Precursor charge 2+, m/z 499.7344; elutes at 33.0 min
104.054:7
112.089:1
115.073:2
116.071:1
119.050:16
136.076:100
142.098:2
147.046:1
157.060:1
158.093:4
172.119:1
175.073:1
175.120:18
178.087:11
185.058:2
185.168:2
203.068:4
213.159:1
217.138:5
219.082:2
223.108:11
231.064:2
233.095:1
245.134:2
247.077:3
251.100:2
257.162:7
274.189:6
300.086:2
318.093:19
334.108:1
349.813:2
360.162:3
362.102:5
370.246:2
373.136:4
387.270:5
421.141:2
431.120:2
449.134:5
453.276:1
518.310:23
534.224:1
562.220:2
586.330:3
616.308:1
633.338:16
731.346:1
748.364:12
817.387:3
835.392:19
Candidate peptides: {"YSDDMIVR": "99%"}
Elemental formula: C42H67N11O15S
Calculated mass: 997.4539 Da
Intensity explained: 78%
Protein: Large ribosomal subunit protein uL2 (rplB, Q8NT05)
Location: 263-270
Neutral mass: 997.454 Da
Order not shown by the fragments: none
Matched peaks: M immonium 104.054, Y immonium 136.076, y1-NH3 158.093, internal-SD-CO 175.073, y1 175.120, internal-SD 203.068, internal-IV 213.159, a2 223.108, b2-H2O 233.095, b2 251.100, y2-NH3 257.162, y2 274.189, internal-SDD 318.093, internal-DDM 362.102, y3-NH3 370.246, y3 387.270, internal-SDDM 449.134, y4 518.310, y5-NH3 616.308, y5 633.338, y6-NH3 731.346, y6 748.364, y7-H2O 817.387, y7 835.392

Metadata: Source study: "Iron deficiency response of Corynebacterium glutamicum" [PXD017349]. The sample material stems from Corynebacterium glutamicum ATCC 13032. Experimental condition: strain: ATCC 13032; genotype: wild type; material: cells; medium: glucose minimal medium; time: late exponential phase; treatment: regular iron; dose: 36 µM iron. The proteins had been digested by trypsin. The spectra were recorded on TripleTOF 6600.